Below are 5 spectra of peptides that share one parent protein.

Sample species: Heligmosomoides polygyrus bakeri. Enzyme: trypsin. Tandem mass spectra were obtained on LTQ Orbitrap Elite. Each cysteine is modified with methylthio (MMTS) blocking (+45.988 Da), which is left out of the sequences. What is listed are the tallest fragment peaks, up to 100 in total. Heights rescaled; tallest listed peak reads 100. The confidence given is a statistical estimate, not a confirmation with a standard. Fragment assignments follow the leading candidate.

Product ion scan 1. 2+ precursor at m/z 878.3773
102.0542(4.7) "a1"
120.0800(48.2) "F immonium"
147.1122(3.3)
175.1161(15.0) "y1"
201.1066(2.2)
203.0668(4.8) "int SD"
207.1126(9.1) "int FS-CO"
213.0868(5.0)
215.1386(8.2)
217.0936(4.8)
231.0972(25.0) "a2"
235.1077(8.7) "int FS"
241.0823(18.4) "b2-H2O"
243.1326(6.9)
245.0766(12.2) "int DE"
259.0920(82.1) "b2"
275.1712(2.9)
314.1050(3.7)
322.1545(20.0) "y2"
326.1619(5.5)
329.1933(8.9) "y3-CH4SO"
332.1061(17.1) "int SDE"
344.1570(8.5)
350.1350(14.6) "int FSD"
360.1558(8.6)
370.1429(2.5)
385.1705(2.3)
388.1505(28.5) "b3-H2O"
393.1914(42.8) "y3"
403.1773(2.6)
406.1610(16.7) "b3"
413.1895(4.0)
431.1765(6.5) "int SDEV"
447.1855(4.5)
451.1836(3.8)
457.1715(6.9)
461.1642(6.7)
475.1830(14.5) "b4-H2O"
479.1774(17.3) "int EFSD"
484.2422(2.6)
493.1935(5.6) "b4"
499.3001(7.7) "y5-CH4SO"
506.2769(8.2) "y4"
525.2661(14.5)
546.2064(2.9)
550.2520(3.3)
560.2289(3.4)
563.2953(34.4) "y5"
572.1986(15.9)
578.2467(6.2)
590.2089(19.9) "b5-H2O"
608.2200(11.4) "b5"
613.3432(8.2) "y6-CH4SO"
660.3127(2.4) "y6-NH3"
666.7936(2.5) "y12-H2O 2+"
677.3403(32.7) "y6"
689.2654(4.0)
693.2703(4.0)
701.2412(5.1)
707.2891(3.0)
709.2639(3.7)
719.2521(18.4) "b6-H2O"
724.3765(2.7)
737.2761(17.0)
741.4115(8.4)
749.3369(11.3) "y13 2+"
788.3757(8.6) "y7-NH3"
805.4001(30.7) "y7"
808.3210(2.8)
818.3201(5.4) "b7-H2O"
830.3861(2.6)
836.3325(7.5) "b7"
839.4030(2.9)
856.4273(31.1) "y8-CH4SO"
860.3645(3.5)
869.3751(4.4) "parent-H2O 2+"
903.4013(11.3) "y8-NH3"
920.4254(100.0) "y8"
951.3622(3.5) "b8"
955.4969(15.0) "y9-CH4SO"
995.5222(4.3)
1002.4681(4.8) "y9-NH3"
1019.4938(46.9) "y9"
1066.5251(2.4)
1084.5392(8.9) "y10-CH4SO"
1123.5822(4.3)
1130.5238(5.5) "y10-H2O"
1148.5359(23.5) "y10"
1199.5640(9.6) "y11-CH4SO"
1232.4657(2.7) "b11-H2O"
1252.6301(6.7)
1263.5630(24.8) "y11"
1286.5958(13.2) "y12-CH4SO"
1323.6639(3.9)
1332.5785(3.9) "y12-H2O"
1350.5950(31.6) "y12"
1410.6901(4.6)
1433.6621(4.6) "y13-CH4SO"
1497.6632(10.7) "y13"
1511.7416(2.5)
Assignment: EEFSDEVDQNGLAM(+15.99)R
Probability correct: 0.99

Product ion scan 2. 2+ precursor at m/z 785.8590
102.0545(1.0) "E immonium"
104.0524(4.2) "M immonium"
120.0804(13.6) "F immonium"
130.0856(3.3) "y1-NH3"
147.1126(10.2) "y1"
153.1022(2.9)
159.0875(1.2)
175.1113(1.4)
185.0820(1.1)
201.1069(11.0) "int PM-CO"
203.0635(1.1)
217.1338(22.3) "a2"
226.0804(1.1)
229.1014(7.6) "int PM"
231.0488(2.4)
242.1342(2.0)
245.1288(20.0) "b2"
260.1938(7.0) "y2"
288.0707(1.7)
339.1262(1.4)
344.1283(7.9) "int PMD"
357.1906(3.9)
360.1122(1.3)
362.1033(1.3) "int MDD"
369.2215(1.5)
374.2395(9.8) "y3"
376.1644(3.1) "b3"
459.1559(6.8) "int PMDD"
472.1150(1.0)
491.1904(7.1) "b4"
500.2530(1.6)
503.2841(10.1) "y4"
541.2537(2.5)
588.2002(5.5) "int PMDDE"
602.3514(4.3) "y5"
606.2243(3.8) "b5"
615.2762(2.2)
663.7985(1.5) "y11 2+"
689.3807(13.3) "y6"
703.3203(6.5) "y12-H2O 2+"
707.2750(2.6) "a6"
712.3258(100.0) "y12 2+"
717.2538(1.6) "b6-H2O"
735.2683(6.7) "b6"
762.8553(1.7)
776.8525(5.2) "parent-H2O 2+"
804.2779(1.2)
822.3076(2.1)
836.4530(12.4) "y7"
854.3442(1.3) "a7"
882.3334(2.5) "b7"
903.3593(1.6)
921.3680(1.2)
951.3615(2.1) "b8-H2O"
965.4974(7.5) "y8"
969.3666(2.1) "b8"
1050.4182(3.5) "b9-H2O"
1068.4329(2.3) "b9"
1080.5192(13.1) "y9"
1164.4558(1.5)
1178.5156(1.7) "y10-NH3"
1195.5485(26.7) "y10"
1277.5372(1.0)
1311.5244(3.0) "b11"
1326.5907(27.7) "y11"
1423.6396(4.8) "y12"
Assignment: FPMDDEFSVENLK
Probability correct: 0.99

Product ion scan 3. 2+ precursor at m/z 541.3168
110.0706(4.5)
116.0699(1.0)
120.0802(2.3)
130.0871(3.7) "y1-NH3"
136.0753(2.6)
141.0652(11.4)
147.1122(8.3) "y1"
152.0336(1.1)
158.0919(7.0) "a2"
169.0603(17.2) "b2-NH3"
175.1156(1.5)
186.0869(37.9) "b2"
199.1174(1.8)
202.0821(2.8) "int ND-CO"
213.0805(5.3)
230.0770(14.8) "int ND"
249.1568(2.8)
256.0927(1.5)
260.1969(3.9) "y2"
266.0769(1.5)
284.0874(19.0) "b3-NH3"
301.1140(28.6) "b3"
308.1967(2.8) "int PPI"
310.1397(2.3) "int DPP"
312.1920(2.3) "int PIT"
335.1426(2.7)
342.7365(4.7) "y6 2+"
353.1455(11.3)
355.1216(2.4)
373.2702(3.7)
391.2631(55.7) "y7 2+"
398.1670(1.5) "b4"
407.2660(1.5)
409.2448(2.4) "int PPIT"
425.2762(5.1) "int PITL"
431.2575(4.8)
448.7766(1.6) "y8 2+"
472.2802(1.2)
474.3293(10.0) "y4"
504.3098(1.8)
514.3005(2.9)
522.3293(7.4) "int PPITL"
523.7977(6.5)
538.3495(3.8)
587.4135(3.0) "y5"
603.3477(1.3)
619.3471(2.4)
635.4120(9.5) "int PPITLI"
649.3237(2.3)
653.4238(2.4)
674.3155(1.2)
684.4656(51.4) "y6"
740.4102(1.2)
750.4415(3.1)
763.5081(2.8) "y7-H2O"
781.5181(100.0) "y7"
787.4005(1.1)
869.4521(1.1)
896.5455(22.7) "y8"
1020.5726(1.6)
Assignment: ANDPPITLIK
Probability correct: 0.99

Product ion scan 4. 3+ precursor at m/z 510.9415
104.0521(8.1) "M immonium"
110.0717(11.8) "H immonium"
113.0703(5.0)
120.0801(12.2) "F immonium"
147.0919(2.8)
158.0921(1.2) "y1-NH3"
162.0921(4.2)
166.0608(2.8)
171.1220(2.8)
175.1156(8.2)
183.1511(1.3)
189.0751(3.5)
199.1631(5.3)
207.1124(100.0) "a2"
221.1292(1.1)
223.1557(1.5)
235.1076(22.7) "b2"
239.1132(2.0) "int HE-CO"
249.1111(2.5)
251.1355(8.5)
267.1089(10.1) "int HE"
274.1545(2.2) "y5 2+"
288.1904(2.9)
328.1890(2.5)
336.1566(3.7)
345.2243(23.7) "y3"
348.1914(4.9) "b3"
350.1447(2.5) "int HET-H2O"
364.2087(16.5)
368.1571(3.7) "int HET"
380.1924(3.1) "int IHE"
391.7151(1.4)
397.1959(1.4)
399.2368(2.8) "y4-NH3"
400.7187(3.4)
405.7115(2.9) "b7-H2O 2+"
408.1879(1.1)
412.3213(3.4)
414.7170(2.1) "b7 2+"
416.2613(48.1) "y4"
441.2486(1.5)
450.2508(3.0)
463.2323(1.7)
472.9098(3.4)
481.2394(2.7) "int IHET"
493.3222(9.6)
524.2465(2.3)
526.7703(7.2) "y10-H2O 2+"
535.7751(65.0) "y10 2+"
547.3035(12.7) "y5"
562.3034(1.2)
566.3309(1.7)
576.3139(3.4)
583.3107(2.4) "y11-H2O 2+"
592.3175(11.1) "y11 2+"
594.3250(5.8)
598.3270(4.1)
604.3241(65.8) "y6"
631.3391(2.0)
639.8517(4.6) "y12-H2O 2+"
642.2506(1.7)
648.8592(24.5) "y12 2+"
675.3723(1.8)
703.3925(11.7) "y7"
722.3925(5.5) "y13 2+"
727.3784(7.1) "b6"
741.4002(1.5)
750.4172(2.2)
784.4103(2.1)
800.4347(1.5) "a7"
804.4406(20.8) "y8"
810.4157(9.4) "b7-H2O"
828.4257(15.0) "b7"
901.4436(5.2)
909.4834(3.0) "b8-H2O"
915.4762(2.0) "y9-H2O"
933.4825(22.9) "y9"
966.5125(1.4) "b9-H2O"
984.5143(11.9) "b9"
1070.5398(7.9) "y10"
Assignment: SFLIHETVGMAGIR
Probability correct: 0.99

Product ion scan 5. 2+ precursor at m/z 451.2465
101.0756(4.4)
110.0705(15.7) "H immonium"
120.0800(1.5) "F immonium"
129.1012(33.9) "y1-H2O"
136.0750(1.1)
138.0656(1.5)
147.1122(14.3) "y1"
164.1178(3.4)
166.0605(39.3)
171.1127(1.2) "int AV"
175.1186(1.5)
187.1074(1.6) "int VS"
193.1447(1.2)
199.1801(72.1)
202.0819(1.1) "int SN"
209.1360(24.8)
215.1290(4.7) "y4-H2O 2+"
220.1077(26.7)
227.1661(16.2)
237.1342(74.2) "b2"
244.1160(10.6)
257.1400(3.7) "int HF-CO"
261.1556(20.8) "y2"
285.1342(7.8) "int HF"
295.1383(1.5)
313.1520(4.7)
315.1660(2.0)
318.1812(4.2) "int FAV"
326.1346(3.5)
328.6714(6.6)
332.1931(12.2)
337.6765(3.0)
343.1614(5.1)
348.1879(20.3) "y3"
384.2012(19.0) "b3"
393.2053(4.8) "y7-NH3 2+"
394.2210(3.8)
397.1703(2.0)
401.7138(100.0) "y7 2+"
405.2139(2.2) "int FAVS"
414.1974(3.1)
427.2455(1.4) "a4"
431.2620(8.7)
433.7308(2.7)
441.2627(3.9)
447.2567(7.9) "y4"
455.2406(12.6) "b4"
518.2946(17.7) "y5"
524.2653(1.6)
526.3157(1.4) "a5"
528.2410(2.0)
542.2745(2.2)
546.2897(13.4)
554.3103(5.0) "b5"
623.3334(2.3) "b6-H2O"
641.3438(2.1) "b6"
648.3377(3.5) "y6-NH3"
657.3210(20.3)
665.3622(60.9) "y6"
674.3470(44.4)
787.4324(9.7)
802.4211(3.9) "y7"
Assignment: VHFAVSNK
Probability correct: 0.99

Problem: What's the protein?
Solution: protein disulfide-isomerase (HPBE_LOCUS18372, A0A183G8Y5).

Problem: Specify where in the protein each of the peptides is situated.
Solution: ANDPPITLIK (23-32), SFLIHETVGMAGIR (181-194), VHFAVSNK (241-248), EEFSDEVDQNGLAMR (249-263), FPMDDEFSVENLK (280-292).

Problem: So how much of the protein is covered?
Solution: 60 of 432 residues (14%).